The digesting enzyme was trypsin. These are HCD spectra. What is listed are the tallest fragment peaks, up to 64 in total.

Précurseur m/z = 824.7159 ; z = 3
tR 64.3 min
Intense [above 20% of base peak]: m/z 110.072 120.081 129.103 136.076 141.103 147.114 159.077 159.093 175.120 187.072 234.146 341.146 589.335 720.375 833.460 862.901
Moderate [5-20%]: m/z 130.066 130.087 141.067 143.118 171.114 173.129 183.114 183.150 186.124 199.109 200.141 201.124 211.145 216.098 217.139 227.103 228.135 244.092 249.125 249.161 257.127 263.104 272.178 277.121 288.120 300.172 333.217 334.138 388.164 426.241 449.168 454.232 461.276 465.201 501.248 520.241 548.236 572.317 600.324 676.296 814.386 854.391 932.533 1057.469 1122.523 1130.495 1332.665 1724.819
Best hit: GEFDVQSTFEGDNNVLMQQVSK (confidence 0.99)
Molecular formula: C105H162N28O39S; Share of listed intensity explained: 59%; Bonds covered: 14 of 21; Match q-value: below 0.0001; Measured neutral mass: 2471.126 Da; Order not fixed by the main ion series: G1-E2, S7-E10, G11-N14
Fragment annotation:
F immonium: 120.081
y1-H2O: 129.103
y1-NH3: 130.087
y1: 147.114
a2: 159.077
b2: 187.072
int VQ-CO: 200.141
int QS: 216.098
int VQ: 228.135
y2: 234.146
int TF: 249.125
int QQ: 257.127
int FD: 263.104
int EF: 277.121
y3: 333.217
b3: 334.138
int MQQ: 388.164
b4: 449.168
y4: 461.276
int STFE: 465.201
int LMQQ: 501.248
a5: 520.241
b5: 548.236
y5-NH3: 572.317
y5: 589.335
b6: 676.296
y6: 720.375
y7: 833.460
y8: 932.533
y12: 1332.665